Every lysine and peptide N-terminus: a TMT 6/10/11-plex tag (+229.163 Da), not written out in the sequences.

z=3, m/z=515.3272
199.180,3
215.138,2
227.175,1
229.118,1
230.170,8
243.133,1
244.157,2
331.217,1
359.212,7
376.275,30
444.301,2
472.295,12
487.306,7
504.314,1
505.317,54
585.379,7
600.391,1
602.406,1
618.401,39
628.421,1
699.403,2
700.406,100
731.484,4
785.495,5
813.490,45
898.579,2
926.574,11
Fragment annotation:
- y1 +K, 376.28
- y2 +E, 505.32
- y3 +L, 618.40
- y4 +L, 731.48
- b1 +E, 359.21
- b2 +I, 472.30
- b3 +L, 585.38
- b4 +D, 700.41
- b5 +L, 813.49
- b6 +L, 926.57
- y2-H2O, 487.31
- y2-H2O 2+, 244.16
- y3-H2O, 600.39
- a1, 331.22
- a2, 444.30
- a5, 785.50
- a6, 898.58
- int(IL-CO), 199.18
- int(LE-CO), 215.14
- int(IL), 227.18
- int(LD), 229.12
- int(LE), 243.13
- cleaved tag, 230.17
Best hit: EILDLLLEK
Probability: 99%
Modified residues: only the fixed ones | Intensity explained: 98% | Bond coverage: 8 of 8 | Source protein: PH-sensitive chloride channel 1, isoform N (pHCl-1, M9PI70) | Measured neutral mass: 1542.960 Da

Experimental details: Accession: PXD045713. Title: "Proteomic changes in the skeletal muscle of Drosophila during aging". Organism: Drosophila melanogaster. Sample details: run type: fraction series; strain: w1118; material: thorax (skeletal muscle), male; mixed conditions: age 1 week and 8 weeks; fraction: 2. Digestion of the proteins employed trypsin. Measured on Orbitrap Fusion (HCD).